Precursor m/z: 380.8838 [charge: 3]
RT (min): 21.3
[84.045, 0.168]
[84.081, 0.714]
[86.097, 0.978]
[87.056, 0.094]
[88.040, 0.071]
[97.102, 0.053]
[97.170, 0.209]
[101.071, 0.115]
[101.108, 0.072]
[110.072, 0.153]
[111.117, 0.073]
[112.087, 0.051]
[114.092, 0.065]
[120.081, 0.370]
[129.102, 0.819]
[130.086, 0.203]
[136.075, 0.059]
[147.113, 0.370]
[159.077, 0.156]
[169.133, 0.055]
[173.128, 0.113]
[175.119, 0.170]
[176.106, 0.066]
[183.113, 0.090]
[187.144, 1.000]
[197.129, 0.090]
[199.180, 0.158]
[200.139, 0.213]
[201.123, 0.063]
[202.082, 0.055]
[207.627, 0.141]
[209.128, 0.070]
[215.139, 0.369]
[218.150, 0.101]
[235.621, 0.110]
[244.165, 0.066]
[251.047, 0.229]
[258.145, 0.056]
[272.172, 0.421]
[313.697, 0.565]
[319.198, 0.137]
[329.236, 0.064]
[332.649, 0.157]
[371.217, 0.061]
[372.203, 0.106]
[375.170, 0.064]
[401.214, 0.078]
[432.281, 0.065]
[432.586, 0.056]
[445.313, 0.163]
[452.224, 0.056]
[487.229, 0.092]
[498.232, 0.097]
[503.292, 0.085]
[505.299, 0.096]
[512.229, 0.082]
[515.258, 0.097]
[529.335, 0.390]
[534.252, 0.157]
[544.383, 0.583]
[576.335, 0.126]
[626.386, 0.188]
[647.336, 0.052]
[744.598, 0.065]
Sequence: AKNSNPPITAK 0.99
Chemical formula: C49H85N15O16 | Monoisotopic mass: 1139.6299 Da | Bonds covered: 8 of 10 | Precursor neutral mass: 1139.630 Da | Order taken from the database: A1-K2, N3-S4
Annotation:
- immonium L/I, 86.10
- y(1)-H2O, 129.10
- immonium K-NH3, 84.08
- y(6)²⁺, 313.70
- y(5), 529.34
- y(1), 147.11
- b(2), 200.14
- y(1)-NH3, 130.09
- y(6), 626.39
- y(3), 319.20
- y(2), 218.15
- b(5), 515.26
- b(5)-NH3, 498.23
- immonium N, 87.06
- b(2)-NH3, 183.11
- b(4), 401.21
- immonium K, 101.11
- y(4), 432.28
- y(2)-NH3, 201.12

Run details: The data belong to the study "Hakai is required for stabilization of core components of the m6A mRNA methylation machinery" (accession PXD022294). This sample is of Drosophila melanogaster origin. Recorded for this sample: strain: S2R+; material: cells; genotype: control knockdown (lacZ dsRNA). Digestion of the proteins employed trypsin. Spectra were recorded on Q Exactive Plus using HCD fragmentation.